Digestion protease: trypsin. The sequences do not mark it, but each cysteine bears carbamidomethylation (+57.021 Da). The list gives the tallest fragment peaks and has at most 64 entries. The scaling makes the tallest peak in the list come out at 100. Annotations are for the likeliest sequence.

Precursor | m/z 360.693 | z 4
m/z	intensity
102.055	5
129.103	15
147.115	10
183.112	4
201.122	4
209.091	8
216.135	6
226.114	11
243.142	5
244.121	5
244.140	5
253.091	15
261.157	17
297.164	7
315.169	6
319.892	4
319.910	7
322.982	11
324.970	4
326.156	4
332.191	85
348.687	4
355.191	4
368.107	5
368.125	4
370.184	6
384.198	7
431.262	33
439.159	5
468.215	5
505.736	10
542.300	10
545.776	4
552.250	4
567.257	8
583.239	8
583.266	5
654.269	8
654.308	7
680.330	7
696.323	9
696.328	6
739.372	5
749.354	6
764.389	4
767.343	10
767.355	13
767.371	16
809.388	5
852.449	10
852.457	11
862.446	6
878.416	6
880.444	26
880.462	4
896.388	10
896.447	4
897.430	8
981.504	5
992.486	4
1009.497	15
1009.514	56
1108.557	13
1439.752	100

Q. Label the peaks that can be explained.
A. 147.115 y1 +K; 261.157 y2 +N; 332.191 y3 +A; 431.262 y4 +V; 216.135 y4(2+); 201.122 b2 +LS; 696.328 b6; 767.371 b7 +A; 880.444 b8 +L; 1009.497 b9 +E; 1108.557 b10 +V; 129.103 y1-H2O; 315.169 y3-NH3; 542.300 y5-H2O; 183.112 b2-H2O; 749.354 b7-H2O; 862.446 b8-H2O; 992.486 b9-NH3; 545.776 b10-H2O(2+); 739.372 a7; 852.457 a8; 981.504 a9; 1439.752 prec; 439.159 internal-DHDA; 102.055 immonium E

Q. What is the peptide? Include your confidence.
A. LSKDHDALEVANK [secure, 99%]

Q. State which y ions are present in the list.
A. y1, y2, y3 and y4.

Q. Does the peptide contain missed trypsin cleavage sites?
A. Total missed: 1 (after K3).

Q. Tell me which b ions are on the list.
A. b2, b6, b7, b8, b9 and b10.